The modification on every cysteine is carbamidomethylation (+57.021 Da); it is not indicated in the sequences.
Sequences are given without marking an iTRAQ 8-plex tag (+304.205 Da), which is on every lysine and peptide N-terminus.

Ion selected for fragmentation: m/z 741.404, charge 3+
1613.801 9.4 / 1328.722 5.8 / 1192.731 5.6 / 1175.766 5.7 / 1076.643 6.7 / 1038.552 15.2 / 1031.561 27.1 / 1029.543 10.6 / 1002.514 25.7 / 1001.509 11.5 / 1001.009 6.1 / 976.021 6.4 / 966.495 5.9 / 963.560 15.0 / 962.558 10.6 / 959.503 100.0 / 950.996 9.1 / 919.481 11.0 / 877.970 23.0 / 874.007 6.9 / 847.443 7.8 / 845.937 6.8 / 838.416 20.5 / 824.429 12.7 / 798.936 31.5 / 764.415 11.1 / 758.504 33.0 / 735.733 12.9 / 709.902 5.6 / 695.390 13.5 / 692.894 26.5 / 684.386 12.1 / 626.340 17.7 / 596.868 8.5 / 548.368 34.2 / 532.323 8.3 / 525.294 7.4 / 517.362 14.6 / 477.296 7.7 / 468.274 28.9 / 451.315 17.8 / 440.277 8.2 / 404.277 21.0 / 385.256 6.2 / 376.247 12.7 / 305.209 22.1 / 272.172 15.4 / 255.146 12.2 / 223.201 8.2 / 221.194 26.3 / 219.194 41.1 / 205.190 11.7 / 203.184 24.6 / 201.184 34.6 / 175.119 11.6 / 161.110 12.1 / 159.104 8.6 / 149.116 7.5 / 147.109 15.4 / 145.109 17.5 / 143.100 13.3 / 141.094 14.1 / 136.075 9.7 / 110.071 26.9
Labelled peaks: y10 2+ (798.936), b1 (468.274), y8 2+ (692.894), y12 2+ (877.970), b5 (838.416), b3 (626.340), y2 (272.172), y5 (695.390), precursor-NH3 3+ (735.733), y6 (824.429), y2-NH3 (255.146), y8-NH3 2+ (684.386), y1 (175.119), b8 2+ (764.415), b10 2+ (919.481), imm Y (136.075), y4 (532.323), a1 (440.277), b2 (525.294), b9 2+ (845.937), b11 2+ (976.021), y3 (385.256), b6 (966.495)
Possible peptides:
1. YGTPDQKEYFLPR 0.99
Elemental formula: C89[13C]14H156N24[15N]2O28
Calculated mass: 2221.1993 Da
Backbone bonds with an ion: 11 of 12
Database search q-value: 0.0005
Organism: Phaeodactylum tricornutum
Observed mass: 2221.190 Da
Stretches of unproven order: P4-D5

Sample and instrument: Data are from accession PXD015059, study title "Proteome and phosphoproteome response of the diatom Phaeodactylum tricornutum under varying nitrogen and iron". Sample from Phaeodactylum tricornutum. The sample: material: cells. The peptides come from proteins digested with trypsin. Data acquired on LTQ Orbitrap Velos.